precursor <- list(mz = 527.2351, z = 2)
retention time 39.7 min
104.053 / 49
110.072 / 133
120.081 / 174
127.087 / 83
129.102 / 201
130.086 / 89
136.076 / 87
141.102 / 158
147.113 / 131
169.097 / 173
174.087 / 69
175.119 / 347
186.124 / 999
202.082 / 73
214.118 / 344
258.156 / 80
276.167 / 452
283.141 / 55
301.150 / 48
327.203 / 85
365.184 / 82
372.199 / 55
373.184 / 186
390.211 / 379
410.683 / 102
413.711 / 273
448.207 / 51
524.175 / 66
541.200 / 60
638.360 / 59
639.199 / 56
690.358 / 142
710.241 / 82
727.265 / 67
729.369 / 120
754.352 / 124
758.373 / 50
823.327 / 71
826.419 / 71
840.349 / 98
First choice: NVLADC[Trioxidation]NTR 0.90
Formula: C39H68N14O18S
Cleavages seen: 6 of 8
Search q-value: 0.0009
Measured neutral mass: 1052.456 Da
Identified fragments: 175.12 y1; 186.12 a2; 214.12 b2; 258.16 y2-H2O; 276.17 y2; 327.20 b3; 372.20 y3-H2O; 373.18 y3-NH3; 390.21 y3; 524.18 y4-NH3; 541.20 y4; 639.20 y5-NH3; 710.24 y6-NH3; 727.27 y6; 823.33 y7-NH3; 840.35 y7

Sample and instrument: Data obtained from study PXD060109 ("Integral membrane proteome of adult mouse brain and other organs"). Species sampled: Mus musculus. Sample conditions: genotype: wild type; material: kidney; extract: integral membrane fraction (carbonate-extracted); time: adult. The proteins were cleaved with trypsin.